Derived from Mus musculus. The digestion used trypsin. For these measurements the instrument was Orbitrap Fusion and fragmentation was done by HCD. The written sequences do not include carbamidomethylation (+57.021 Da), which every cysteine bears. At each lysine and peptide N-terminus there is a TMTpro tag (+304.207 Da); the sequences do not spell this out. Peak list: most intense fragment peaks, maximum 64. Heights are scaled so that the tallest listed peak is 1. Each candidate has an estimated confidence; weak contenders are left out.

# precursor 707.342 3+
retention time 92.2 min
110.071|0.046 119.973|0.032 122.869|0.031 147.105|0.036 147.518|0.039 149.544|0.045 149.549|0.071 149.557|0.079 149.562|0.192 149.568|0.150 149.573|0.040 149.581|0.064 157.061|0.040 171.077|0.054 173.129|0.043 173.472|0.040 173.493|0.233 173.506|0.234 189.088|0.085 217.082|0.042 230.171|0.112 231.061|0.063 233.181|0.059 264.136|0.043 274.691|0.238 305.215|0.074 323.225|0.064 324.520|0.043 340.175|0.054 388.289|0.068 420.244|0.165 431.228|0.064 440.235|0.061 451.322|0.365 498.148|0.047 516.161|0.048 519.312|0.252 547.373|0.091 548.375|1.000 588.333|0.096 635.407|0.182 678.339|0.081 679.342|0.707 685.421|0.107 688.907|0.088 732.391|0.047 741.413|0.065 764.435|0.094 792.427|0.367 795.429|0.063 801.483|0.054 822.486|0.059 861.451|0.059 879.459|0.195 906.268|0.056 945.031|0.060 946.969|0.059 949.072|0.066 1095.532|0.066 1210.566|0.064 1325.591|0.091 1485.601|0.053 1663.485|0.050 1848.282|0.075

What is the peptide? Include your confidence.
DVCISTDDDCSPK
Assignment confidence: near certain, 99%
Not ruled out: none

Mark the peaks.
171.077 [int(ST-H2O)], 189.088 [int(ST)], 217.082 [int(TD)], 231.061 [int(DD)], 274.691 [y2++], 305.215 [whole tag], 420.244 [b1], 451.322 [y1], 519.312 [b2], 548.375 [y2], 635.407 [y3], 679.342 [b3], 764.435 [a4], 792.427 [b4], 861.451 [b5-H2O], 879.459 [b5], 1095.532 [b7], 1210.566 [b8], 1325.591 [b9]

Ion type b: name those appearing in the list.
b1, b2, b3, b4, b5, b7, b8 and b9.

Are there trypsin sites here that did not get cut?
No missed sites.

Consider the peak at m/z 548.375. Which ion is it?
Peak m/z 548.375 -> y2: the last 2 residues (PK), charge 1+.